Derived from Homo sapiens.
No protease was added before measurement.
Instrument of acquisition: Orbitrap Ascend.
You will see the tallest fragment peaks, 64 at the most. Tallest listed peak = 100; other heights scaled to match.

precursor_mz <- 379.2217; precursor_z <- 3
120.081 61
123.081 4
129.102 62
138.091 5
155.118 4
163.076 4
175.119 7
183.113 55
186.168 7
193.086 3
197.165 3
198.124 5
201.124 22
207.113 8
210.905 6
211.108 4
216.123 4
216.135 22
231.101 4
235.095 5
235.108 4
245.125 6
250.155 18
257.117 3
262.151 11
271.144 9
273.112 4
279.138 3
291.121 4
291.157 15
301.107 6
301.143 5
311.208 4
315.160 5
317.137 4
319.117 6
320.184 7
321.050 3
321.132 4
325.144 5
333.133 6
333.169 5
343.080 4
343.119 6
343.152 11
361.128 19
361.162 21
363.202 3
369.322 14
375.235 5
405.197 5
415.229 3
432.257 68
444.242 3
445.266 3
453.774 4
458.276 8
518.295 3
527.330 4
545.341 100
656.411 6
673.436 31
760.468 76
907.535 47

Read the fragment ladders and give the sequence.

With m/z 379.2217 and charge 3+, the precursor has a neutral mass of 1134.643 Da.

y series, C-terminal residue first, counted from water plus a proton (19.018):
y1 175.119: +156.101 = R
y2 262.151: +87.032 = S
y3 375.235: +113.084 = L/I
y4 432.257: +57.022 = G
y5 545.341: +113.084 = L/I
y6 673.436: +128.095 = K
y7 760.468: +87.032 = S
y8 907.535: +147.067 = F
Delta mass, final y ion to intact peptide (MH+): 228.12 = a gap, perhaps D + L/I, or E + V

Sequence with mass gaps: (228.12 Da)FSKLGLSR. Any L could be I.

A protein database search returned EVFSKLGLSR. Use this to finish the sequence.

228.12 Da is EV, whose residues add up to 228.111.
The whole peptide comes to 1134.640 Da, against 1134.643 measured.

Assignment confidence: confident
What each peak is:
175.119,y(1)
262.151,y(2)
375.235,y(3)
432.257,y(4)
545.341,y(5)
673.436,y(6)
760.468,y(7)
907.535,y(8)
245.125,y(2)-NH3
415.229,y(4)-NH3
527.330,y(5)-H2O
656.411,y(6)-NH3
445.266,y(8)-H2O++
211.108,b(2)-H2O
201.124,a(2)
198.124,internal SK-H2O
207.113,internal FS-CO
216.135,internal SK
235.108,internal FS
363.202,internal FSK
120.081,imm(F)